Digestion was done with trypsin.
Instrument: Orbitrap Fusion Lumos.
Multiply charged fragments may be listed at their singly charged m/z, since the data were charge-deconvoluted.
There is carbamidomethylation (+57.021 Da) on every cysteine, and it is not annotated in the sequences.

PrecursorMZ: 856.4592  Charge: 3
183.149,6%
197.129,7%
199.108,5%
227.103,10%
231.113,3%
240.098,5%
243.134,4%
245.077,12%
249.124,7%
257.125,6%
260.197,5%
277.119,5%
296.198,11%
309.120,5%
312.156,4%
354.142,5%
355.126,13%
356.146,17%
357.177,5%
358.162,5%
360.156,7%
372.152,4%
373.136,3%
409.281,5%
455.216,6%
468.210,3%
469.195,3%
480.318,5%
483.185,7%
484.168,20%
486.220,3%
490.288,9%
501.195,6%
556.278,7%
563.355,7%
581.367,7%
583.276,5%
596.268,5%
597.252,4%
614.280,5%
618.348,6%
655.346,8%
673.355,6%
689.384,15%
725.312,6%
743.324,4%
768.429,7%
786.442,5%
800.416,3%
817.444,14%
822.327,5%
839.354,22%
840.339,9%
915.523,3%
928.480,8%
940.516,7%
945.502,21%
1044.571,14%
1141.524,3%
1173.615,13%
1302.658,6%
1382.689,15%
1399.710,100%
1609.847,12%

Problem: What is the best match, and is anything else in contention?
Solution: EFTPVVLATPIPEEVQQAQTEIK, probability 0.99

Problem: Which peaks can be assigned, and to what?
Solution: 1399.710: y12, 945.502: y8, 356.146: internal PEE, 689.384: y6, 1382.689: y12-NH3, 1044.571: y9, 817.444: y7, 1173.615: y10, 1609.847: y14, 296.198: internal PVV, 227.103: internal PE, 490.288: y4, 655.346: b6-H2O, 928.480: y8-NH3, 249.124: a2, 197.129: internal PV, 556.278: b5-H2O, 360.156: b3-H2O, 581.367: internal PVVLAT, 768.429: b7-H2O, 940.516: b9-H2O, 257.125: internal QQ, 455.216: internal PEEV, 1302.658: y11, 618.348: y5, 673.355: b6, 199.108: internal TP, 409.281: internal PVVL, 358.162: internal EEV, 583.276: internal PEEVQ, 260.197: y2, 277.119: b2, 357.177: internal EVQ, 786.442: b7, 480.318: internal PVVLA, 243.134: internal EI, 800.416: y7-NH3, 486.220: internal EEVQ

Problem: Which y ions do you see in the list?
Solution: y2, y4, y5, y6, y7, y8, y9, y10, y11, y12 and y14.

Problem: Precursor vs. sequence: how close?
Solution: The expected m/z is 856.4583, making the error +1.1 ppm.

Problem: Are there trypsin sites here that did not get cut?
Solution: No missed sites.